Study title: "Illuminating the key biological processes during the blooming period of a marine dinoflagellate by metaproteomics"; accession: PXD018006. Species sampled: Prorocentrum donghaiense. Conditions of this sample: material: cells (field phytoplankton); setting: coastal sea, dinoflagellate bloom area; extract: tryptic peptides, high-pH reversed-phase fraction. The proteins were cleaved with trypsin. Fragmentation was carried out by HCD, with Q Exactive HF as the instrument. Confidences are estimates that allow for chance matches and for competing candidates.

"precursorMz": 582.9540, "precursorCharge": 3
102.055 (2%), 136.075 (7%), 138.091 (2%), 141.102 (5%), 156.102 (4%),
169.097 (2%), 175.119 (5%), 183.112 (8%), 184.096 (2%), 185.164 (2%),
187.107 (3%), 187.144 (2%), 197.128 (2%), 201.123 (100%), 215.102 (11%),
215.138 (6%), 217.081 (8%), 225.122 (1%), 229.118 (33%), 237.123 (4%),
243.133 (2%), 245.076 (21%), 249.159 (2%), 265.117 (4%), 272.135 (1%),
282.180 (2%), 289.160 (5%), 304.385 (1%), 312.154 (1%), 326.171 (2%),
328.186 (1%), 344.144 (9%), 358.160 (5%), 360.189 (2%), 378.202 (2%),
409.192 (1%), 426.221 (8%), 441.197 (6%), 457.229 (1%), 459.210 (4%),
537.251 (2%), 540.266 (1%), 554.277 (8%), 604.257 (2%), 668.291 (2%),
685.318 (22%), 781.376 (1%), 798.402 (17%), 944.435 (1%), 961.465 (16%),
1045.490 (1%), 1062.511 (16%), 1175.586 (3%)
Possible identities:
#1 DLVDELTYIMQHNR: secure
Modified residues: none
Molecular formula: C75H119N21O25S
Monoisotopic mass: 1745.8407 Da
Matched intensity: 89%
Bonds covered: 11 of 13
Marked peaks:
imm(E) 102.06
imm(Y) 136.08
y1 175.12
internal-VD-CO 187.11
internal-LT-CO 187.14
internal-LT-H2O 197.13
a2 201.12
internal-VD 215.10
internal-LT 215.14
internal-DE-CO 217.08
internal-EL-H2O 225.12
b2 229.12
internal-TY-CO 237.12
internal-EL 243.13
internal-DE 245.08
internal-TY 265.12
y2-NH3 272.14
y2 289.16
b3 328.19
internal-VDE 344.14
internal-DEL 358.16
internal-LTY-H2O 360.19
internal-LTY 378.20
y3-NH3 409.19
y3 426.22
internal-LVDE 457.23
internal-DELT 459.21
y4-NH3 537.25
y4 554.28
y5-NH3 668.29
y5 685.32
y6-NH3 781.38
y6 798.40
y7-NH3 944.44
y7 961.47
y8-NH3 1045.49
y8 1062.51
y9 1175.59